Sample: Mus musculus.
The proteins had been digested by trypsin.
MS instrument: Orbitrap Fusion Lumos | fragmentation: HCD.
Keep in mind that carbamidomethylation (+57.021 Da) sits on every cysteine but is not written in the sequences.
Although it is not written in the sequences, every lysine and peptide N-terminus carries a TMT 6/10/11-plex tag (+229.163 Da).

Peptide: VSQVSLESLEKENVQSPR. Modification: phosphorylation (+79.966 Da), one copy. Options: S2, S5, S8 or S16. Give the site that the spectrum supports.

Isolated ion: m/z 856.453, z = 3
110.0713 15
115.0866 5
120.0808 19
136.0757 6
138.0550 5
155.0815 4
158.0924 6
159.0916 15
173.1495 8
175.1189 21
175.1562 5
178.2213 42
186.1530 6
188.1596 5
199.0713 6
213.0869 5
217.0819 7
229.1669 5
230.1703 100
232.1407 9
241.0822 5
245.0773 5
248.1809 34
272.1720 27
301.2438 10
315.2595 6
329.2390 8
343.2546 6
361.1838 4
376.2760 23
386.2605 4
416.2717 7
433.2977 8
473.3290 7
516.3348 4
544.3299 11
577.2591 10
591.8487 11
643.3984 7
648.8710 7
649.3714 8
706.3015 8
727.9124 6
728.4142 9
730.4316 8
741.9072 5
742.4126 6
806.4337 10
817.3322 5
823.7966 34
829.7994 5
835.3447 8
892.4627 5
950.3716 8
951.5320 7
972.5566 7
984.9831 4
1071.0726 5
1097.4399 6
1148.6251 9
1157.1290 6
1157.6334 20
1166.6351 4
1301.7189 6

Checked against b13^2 at 951.5320 and b10 at 1301.7189: S16 fits, no fit for S8. The assignment to S16 agrees with b5 at 730.4316, b13^2 at 951.5320 and b7 at 972.5566, while the assignment to S5 does not. The assignment to S16 agrees with b3 at 544.3299, b5 at 730.4316 and b13^2 at 951.5320, while the assignment to S2 does not. The residue carrying it is S16: VSQVSLESLEKENVQS(ph)PR.

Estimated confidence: 0.98
Ion assignments: {"y1": 175.12, "y2": 272.17, "b1": 329.24, "b2": 416.27, "b3": 544.33, "b4": 643.40, "b5": 730.43, "b7": 972.56, "b10": 1301.72, "b13^2": 951.53, "y1-17": 158.09, "y17-98^2": 1071.07, "a1": 301.24, "a3": 516.33, "parent-98^3": 823.80, "whole tag": 230.17}